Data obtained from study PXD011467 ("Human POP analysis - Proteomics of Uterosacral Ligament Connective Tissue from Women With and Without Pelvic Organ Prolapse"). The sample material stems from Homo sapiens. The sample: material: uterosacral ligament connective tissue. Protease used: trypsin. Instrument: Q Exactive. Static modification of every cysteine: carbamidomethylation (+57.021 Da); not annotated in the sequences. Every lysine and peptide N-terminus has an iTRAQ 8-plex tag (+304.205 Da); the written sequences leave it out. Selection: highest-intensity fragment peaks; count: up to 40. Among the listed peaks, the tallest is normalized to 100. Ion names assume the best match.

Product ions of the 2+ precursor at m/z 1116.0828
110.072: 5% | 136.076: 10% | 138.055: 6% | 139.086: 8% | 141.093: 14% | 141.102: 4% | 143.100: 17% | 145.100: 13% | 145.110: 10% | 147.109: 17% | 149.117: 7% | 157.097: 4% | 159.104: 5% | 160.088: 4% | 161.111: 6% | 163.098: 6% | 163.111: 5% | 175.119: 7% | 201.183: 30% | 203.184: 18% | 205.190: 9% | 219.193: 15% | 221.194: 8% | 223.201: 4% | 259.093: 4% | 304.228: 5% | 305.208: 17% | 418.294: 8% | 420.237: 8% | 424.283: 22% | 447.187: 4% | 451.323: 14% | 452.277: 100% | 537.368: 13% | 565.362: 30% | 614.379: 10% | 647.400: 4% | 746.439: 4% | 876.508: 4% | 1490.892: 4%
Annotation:
  614.38 y2 +YK
  876.51 y4 +YV
  452.28 b1 +F
  565.36 b2 +I
  424.28 a1
  537.37 a2
  447.19 internal PFSD
  136.08 imm(Y)
  305.21 whole tag
Likeliest peptide: FIPCSPFSDYVYK
Match probability: 90%
Elemental formula: C92[13C]14H155N21[15N]2O27S
Calculated monoisotopic mass: 2230.1594 Da
Explained intensity: 43%
Cleavages seen: 4 of 12
Observed mass: 2230.151 Da
Order not fixed by the main ion series: P3-D9, Y10-V11, Y12-K13